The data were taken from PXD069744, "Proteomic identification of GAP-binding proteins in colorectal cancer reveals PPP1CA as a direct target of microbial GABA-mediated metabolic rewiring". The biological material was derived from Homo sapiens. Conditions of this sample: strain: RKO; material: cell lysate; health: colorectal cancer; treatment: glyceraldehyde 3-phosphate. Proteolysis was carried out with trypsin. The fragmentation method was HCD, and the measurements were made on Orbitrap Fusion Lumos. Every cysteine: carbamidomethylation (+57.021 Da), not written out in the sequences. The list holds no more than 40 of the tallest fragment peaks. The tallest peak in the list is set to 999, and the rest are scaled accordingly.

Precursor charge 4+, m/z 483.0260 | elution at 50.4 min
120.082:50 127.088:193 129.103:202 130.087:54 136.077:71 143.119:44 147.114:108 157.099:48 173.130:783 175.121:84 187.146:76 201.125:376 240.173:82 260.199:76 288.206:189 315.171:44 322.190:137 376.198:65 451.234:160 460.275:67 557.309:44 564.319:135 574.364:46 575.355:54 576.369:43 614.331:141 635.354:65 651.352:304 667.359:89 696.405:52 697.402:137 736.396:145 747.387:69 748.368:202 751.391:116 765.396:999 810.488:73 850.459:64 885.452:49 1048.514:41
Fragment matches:
288.206	y2
614.331	y6
751.391	y7
667.359	b7
175.121	y1
376.198	y7^2
850.459	y8
557.309	y5
Assignment: AAAKPNNLSLVVHGPGDLR
How sure: 0.90
Modified residues: none; Chemical formula: C84H141N27O25; Calculated mass: 1928.0592 Da; Error: +8.1 ppm; Explained intensity: 14%; Cleavages seen: 7 of 18; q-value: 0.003; Source protein: Sorbitol dehydrogenase (SORD, Q00796); Protein positions: 3-21; Organism: Homo sapiens; Observed mass: 1928.075 Da; Residues the ladder does not order: A1-N7, L8-V11, P15-D17